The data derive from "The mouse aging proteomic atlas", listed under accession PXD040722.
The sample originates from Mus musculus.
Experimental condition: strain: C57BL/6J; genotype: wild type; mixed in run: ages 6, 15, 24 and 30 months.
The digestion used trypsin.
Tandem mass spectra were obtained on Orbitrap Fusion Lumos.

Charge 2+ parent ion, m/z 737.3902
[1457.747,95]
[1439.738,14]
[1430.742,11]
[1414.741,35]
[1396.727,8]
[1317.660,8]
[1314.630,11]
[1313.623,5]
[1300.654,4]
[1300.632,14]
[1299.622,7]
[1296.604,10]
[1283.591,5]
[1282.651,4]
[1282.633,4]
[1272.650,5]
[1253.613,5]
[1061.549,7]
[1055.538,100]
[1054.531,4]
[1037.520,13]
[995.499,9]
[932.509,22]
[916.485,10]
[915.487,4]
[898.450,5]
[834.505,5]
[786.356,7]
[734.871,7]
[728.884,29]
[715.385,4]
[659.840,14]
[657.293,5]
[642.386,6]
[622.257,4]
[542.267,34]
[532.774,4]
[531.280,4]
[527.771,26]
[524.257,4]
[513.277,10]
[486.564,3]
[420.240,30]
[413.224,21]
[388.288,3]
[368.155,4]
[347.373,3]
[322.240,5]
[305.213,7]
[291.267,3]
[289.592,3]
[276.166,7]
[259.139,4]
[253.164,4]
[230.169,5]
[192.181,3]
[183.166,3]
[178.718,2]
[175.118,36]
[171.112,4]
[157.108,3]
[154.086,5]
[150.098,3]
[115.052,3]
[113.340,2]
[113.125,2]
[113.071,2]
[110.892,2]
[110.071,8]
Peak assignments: 175.12: y1 | 276.17: y2 | 413.22: y3 | 542.27: y4 | 657.29: y5 | 1054.53: y8 | 527.77: y8²⁺ | 420.24: b1 | 932.51: b5 | 1061.55: b6 | 531.28: b6²⁺ | 157.11: y1-H2O | 259.14: y2-NH3 | 524.26: y4-H2O | 915.49: b5-NH3 | 1282.63: b8-NH3 | 368.16: int(EHT) | 513.28: int(LRQD) | 110.07: immonium H | 305.21: tag ion
Interpretation: [+304.2071]-DLRQDEHTR (confidence 99%)
Mods: a TMTpro tag on the N-terminus; Formula: C54[13C]7H101N19[15N]2O21; Monoisotopic mass: 1472.7656 Da; Error: +0.1 ppm; Backbone bonds with an ion: 6 of 8; From protein: Rho-related GTP-binding protein RhoC (Rhoc, Q62159); Residues: 120-128; Taxon: Mus musculus; Residues whose order the peaks leave open: L2-Q4